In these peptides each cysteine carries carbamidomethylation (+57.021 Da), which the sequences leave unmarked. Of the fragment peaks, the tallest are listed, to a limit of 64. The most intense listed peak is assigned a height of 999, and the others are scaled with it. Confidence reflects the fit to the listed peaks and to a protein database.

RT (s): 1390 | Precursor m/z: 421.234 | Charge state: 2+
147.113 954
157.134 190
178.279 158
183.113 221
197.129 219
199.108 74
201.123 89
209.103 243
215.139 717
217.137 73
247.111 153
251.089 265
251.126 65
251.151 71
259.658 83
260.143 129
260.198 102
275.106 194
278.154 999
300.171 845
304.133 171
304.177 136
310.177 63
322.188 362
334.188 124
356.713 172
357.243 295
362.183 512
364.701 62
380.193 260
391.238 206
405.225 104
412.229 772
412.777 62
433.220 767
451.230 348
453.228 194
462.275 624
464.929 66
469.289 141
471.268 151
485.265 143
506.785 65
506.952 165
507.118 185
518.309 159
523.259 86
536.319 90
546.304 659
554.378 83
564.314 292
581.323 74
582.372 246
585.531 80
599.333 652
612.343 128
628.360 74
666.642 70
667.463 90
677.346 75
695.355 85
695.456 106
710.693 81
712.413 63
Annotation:
147.113: y1
278.154: y2
391.238: y3
462.275: y4
599.333: y5
300.171: y5^2+
712.413: y6
356.713: y6^2+
380.193: b3
451.230: b4
564.314: b5
695.355: b6
260.143: y2-H2O
362.183: b3-H2O
433.220: b4-H2O
546.304: b5-H2O
677.346: b6-H2O
215.139: a2
536.319: a5
412.229: precursor-H2O^2+
209.103: internal-HA
251.151: internal-LH
322.188: internal-LHA
453.228: internal-HALM
Likeliest peptide: ELHALMK [high]
Modified residues: none
Share of listed intensity explained: 66%
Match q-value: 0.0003
Protein: 5'-3' DNA helicase ZGRF1 (ZGRF1, Q86YA3)
Species: Homo sapiens
Order taken from the database: none

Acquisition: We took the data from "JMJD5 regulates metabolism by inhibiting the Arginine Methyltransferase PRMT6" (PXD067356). Species in the dataset: Homo sapiens and Mus musculus. The sample: genotype: JMJD5 wild type. Digest: trypsin. Peptides were fragmented with HCD and the spectra were recorded on Orbitrap Fusion Lumos.